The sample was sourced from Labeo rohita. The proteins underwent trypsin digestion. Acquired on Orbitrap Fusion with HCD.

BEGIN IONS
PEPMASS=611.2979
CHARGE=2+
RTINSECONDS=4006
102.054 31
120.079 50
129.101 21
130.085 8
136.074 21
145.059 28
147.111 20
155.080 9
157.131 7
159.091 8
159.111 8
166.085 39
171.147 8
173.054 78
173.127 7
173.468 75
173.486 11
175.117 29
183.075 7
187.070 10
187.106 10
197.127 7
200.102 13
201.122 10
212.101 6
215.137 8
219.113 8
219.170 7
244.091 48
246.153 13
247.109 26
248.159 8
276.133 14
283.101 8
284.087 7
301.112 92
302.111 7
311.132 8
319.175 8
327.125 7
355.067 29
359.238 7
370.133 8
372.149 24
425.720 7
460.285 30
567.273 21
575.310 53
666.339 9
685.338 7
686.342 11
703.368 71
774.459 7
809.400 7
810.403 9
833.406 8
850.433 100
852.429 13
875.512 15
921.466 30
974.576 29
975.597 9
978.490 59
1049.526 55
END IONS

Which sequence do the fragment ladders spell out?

At charge 2+, a precursor m/z of 611.2979 gives a neutral mass of 1220.581 Da.

y fragments, read from the C-terminus, starting with one water and one proton (19.018):
y1 175.117: +156.099 = R
y2 246.153: +71.036 = A
y3 359.238: +113.085 = L/I
y4 460.285: +101.047 = T
y5 575.310: +115.025 = D
y6 703.368: +128.058 = Q
y7 850.433: +147.065 = F
y8 921.466: +71.033 = A
y9 978.490: +57.024 = G
y10 1049.526: +71.036 = A
Mass difference, last y ion to MH+: 172.06 = a gap that fits D + G (order open)

b series, read from the N-terminus, beginning at a proton (1.007):
b 173.054: +172.047 = a gap that fits D + G (order open)
b 244.091: +71.037 = A
b 301.112: +57.021 = G
b 372.149: +71.037 = A

Sequence with mass gaps: (172.047 Da)AGAFQDTLAR. Read L as L or I.

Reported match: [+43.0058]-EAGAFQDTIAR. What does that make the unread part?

172.047: [+43.0058]-E, 172.048 by calculation
The peptide's calculated mass is 1220.579 Da.

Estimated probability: 0.90
Assigned peaks:
m/z 102.054: Imm-E
m/z 120.079: Imm-F
m/z 145.059: a1
m/z 173.054: b1
m/z 175.117: y1
m/z 197.127: internal TI-H2O
m/z 200.102: internal AGA
m/z 215.137: internal TI
m/z 219.113: internal AF
m/z 244.091: b2
m/z 246.153: y2
m/z 276.133: internal FQ
m/z 283.101: b3-H2O
m/z 301.112: b3
m/z 359.238: y3
m/z 372.149: b4
m/z 425.720: y7++
m/z 460.285: y4
m/z 575.310: y5
m/z 686.342: y6-NH3
m/z 703.368: y6
m/z 833.406: y7-NH3
m/z 850.433: y7
m/z 921.466: y8
m/z 978.490: y9
m/z 1049.526: y10